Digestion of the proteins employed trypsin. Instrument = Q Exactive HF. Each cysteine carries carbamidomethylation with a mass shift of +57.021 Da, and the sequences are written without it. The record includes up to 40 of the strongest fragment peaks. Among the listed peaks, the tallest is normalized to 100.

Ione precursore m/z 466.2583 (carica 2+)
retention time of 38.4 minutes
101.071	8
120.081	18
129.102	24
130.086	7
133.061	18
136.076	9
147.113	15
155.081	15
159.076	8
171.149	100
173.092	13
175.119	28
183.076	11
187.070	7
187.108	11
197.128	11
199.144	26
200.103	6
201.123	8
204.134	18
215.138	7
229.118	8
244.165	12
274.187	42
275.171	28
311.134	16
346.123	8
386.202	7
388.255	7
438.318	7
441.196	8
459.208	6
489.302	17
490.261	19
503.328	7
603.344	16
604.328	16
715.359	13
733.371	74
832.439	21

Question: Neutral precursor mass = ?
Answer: In daltons, 930.502, from (m/z − 1.00728) × 2.

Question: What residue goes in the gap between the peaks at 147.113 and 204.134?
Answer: Difference 57.021, in line with glycine (G) (residue mass 57.021).

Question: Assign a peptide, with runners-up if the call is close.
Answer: VVEDTLAGK (99%)

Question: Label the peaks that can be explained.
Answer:
129.102 → y1-H2O
130.086 → y1-NH3
147.113 → y1
171.149 → a2
187.108 → y2-NH3
197.128 → TL-H2O internal
199.144 → b2
201.123 → VE-CO internal
204.134 → y2
215.138 → TL internal
229.118 → VE internal
275.171 → y3
346.123 → EDT internal
388.255 → y4
459.208 → EDTL internal
489.302 → y5
604.328 → y6
715.359 → y7-H2O
733.371 → y7
832.439 → y8

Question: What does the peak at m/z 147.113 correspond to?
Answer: The identity of the m/z 147.113 peak is y1: the last residue (K), charge 1+.

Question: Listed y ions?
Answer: y1, y2, y3, y4, y5, y6, y7 and y8.

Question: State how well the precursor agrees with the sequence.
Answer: The theoretical value, m/z 466.2584, yields a relative error of -0.2 ppm.